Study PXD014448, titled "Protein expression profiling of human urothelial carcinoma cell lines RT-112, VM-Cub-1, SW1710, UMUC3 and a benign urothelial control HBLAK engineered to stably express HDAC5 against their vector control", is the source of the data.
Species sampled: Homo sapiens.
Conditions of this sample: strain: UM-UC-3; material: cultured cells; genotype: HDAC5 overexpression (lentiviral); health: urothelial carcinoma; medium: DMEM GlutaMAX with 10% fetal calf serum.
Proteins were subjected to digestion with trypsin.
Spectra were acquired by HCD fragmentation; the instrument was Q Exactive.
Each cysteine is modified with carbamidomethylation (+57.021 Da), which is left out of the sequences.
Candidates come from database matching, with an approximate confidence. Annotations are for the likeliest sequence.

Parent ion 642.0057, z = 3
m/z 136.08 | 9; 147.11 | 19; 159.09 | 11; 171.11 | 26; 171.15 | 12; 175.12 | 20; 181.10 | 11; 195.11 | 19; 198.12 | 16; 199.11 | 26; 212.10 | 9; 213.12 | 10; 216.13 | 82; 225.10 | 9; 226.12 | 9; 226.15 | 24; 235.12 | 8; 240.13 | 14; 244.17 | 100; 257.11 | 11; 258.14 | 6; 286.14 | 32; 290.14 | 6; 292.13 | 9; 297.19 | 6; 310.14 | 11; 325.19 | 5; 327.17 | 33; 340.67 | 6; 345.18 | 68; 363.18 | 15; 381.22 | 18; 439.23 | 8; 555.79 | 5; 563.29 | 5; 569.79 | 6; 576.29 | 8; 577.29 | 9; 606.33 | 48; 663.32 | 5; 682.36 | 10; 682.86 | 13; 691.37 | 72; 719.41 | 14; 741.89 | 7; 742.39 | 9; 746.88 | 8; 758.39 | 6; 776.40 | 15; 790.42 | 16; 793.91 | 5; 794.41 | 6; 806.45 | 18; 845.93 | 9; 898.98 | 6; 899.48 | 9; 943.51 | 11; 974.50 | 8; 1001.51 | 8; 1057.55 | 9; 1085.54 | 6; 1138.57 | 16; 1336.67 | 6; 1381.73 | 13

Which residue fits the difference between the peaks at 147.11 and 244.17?
Measured gap 97.06 versus residue mass 97.05: a match to proline (P).

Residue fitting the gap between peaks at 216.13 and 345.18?
With a residue mass of 129.04, glutamate (E) matches the gap of 129.05.

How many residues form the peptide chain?
Residue count: 18.

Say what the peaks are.
147.11 y1; 244.17 y2; 381.22 y3; 606.33 y5; 719.41 y6; 806.45 y7; 943.51 y8; 1057.55 y9; 1381.73 y13; 691.37 y13^2; 741.89 y14^2; 790.42 y15^2; 216.13 b2; 345.18 b3; 226.15 y2-H2O; 682.36 y13-H2O^2; 682.86 y13-NH3^2; 845.93 y16-H2O^2; 198.12 b2-H2O; 199.11 b2-NH3; 327.17 b3-H2O; 171.11 GL internal; 212.10 PGG internal; 225.10 HS internal; 226.12 PQ internal; 235.12 HP internal; 240.13 KE-H2O internal; 258.14 KE internal; 325.19 PGGL internal; 363.18 PQH internal; 439.23 PGGLN internal; 576.29 PGGLNH internal; 742.39 y14^2 isotope

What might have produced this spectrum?
* SKEPTPGGLNHSLPQHPK (near certain, 99%)